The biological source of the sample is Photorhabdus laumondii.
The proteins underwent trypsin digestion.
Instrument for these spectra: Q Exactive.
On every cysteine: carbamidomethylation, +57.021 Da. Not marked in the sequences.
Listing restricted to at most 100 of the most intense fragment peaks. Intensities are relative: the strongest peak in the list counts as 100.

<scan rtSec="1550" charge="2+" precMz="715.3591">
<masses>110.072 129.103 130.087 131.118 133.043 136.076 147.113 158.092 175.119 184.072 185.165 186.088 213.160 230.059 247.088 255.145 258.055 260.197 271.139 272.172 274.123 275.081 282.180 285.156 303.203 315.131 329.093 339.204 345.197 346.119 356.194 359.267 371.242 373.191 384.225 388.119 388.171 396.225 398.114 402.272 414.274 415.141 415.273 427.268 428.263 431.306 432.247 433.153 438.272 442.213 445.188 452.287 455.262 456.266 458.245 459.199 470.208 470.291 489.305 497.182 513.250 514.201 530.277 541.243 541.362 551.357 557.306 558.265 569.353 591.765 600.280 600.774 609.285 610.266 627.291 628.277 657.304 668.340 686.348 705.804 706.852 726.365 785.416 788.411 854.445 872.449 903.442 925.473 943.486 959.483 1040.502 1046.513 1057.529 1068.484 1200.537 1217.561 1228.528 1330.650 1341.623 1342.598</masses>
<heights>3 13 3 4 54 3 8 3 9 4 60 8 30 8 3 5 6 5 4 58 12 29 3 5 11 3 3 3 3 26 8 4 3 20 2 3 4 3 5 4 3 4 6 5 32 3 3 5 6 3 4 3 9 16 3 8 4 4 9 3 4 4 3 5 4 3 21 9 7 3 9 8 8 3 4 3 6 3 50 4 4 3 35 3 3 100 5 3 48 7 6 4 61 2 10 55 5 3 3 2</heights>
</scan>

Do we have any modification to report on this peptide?
No, nothing to report.

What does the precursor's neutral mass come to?
It comes to 1428.704 Da, via (m/z − 1.00728) × 2.

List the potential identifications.
VLCNASVEEGVPR [0.99]

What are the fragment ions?
mz,ion
133.043,immonium C(cam)
158.092,y1-NH3
175.119,y1
185.165,a2
186.088,int. NA
213.160,b2
247.088,int. CN-CO
255.145,y2-NH3
272.172,y2
274.123,int. LC
275.081,int. CN
345.197,a3
346.119,int. CNA
371.242,y3
373.191,b3
388.171,int. LCN
428.263,y4
433.153,int. CNAS
445.188,int. SVEE
459.199,int. LCNA
470.208,b4-NH3
541.243,b5-NH3
557.306,y5
600.280,y11-H2O^2
600.774,y11-NH3^2
609.285,y11^2
627.291,b6-H2O
628.277,b6-NH3
668.340,y6-H2O
686.348,y6
706.852,precursor-NH3^2
726.365,b7-H2O
785.416,y7
854.445,y8-H2O
872.449,y8
925.473,y9-H2O
943.486,y9
1040.502,y10-NH3
1057.529,y10
1200.537,y11-NH3
1217.561,y11
1330.650,y12
Likely co-fragmented peptide: GVNLSPNDSQSALK/2 at m/z 715.37, with y1 147.113, y2 260.197, b3 271.139, b4 384.225, y9 959.483, y10 1046.513